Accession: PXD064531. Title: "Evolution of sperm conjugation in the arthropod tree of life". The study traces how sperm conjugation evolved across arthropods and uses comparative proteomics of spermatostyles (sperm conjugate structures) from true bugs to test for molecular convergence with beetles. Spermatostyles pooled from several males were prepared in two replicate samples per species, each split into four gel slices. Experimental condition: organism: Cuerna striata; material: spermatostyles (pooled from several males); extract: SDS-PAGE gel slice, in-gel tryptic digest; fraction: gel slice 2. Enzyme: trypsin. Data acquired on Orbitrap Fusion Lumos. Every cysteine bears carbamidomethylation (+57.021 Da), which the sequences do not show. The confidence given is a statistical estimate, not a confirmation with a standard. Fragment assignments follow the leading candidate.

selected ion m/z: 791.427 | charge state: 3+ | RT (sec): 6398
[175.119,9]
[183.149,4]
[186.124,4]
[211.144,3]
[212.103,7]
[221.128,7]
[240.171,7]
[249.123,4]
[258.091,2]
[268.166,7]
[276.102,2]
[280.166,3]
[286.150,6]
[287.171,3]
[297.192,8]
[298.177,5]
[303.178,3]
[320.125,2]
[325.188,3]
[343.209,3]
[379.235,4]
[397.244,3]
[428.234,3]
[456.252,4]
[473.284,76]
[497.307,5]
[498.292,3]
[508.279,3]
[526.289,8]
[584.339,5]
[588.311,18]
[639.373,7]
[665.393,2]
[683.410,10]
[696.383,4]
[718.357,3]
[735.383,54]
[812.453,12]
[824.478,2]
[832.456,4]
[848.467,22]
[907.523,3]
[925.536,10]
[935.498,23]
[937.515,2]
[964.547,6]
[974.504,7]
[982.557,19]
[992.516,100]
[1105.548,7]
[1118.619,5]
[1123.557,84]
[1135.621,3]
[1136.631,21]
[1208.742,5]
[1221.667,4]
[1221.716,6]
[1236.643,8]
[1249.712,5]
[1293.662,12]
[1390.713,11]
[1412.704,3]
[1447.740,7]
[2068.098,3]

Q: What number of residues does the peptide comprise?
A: Number of residues: 23.

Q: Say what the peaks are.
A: {"y9": 992.516, "y10": 1123.557, "y4": 473.284, "y6": 735.383, "y8": 935.498, "y7": 848.467, "b12": 1136.631, "b10": 982.557, "y5": 588.311, "y12": 1293.662, "b8": 812.453, "y13": 1390.713, "b7": 683.410, "b9": 925.536, "y1": 175.119, "internal PLSVE": 526.289, "y11": 1236.643, "y10-H2O": 1105.548, "internal PLSVEL": 639.373, "internal LGP": 268.166, "internal GPG": 212.103, "y9-H2O": 974.504, "y14": 1447.740, "a13": 1221.716, "y2-NH3": 286.150, "b10-H2O": 964.547, "b12-H2O": 1118.619, "b6": 584.339, "internal PLS": 298.177, "b5": 497.307, "b13": 1249.712, "internal GK": 186.124, "internal PL-CO": 183.149, "y4-NH3": 456.252, "internal PLS-H2O": 280.166, "y2": 303.178, "internal LGPG": 325.188, "internal PLSV": 397.244, "b9-H2O": 907.523, "internal PL": 211.144, "b3": 287.171, "y6-NH3": 718.357, "y20-H2O": 2068.098, "internal MGS": 276.102, "internal FDG": 320.125, "internal MGS-H2O": 258.091, "b7-H2O": 665.393}

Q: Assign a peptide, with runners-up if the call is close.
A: TGKPLSVELGPGIMGSIFDGIQR - 99%

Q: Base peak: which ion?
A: The signal at m/z 992.516 corresponds to y9, namely the last 9 residues (GSIFDGIQR), charge 1+.

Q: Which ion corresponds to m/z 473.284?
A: m/z 473.284: y4, the last 4 residues (GIQR), charge 1+.